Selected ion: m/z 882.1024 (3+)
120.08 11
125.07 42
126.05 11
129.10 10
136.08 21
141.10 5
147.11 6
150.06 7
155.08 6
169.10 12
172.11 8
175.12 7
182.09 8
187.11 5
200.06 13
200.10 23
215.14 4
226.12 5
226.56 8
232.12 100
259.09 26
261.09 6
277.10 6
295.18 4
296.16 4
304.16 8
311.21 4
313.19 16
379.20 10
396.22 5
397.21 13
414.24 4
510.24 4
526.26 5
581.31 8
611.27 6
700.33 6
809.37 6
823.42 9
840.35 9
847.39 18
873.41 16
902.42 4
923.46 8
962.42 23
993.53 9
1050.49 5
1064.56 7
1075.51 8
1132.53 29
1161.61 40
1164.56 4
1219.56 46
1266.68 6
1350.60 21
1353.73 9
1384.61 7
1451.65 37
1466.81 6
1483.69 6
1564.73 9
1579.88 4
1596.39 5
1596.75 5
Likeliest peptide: TDQTAAHDPLNGYVPAGISFEEALK
Estimated probability: 0.90
Modified residues: none
Formula: C117H178N30O40
Calculated mass: 2643.2817 Da
Precursor mass error: +1.4 ppm
Share of listed intensity explained: 20%
Bond coverage: 9 of 24
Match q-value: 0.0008
Protein match: Urocanate hydratase (hutU, H9UEG2)
Location: 255-279
Protein's organism: Fervidobacterium pennivorans
Observed mass: 2643.285 Da
Specificity: one end was not made by the enzyme
Order not shown by the fragments: T1-D8, P9-L10, N11-G12, G17-I18, S19-L24
Assignments:
120.08 11 imm F
125.07 42 ?
126.05 11 ?
129.10 10 y1-H2O
136.08 21 imm Y
141.10 5 ?
147.11 6 y1
150.06 7 ?
155.08 6 ?
169.10 12 ?
172.11 8 ?
175.12 7 ?
182.09 8 ?
187.11 5 ?
200.06 13 ?
200.10 23 ?
215.14 4 ?
226.12 5 ?
226.56 8 ?
232.12 100 ?
259.09 26 ?
261.09 6 ?
277.10 6 ?
295.18 4 ?
296.16 4 ?
304.16 8 ?
311.21 4 ?
313.19 16 ?
379.20 10 ?
396.22 5 ?
397.21 13 ?
414.24 4 ?
510.24 4 ?
526.26 5 ?
581.31 8 y11(2+)
611.27 6 b12(2+)
700.33 6 ?
809.37 6 ?
823.42 9 y7
840.35 9 b8
847.39 18 ?
873.41 16 ?
902.42 4 b18-H2O(2+)
923.46 8 ?
962.42 23 ?
993.53 9 y9
1050.49 5 b10
1064.56 7 y10
1075.51 8 ?
1132.53 29 ?
1161.61 40 y11
1164.56 4 ?
1219.56 46 ?
1266.68 6 ?
1350.60 21 ?
1353.73 9 ?
1384.61 7 b13
1451.65 37 ?
1466.81 6 ?
1483.69 6 b14
1564.73 9 ?
1579.88 4 ?
1596.39 5 ?
1596.75 5 ?

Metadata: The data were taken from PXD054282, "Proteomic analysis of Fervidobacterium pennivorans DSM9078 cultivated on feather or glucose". The sample is from Fervidobacterium pennivorans DSM 9078. Recorded for this sample: strain: DSM 9078; genome: CP003260. The enzyme used for digestion was trypsin. For these measurements the instrument was Orbitrap Exploris 480.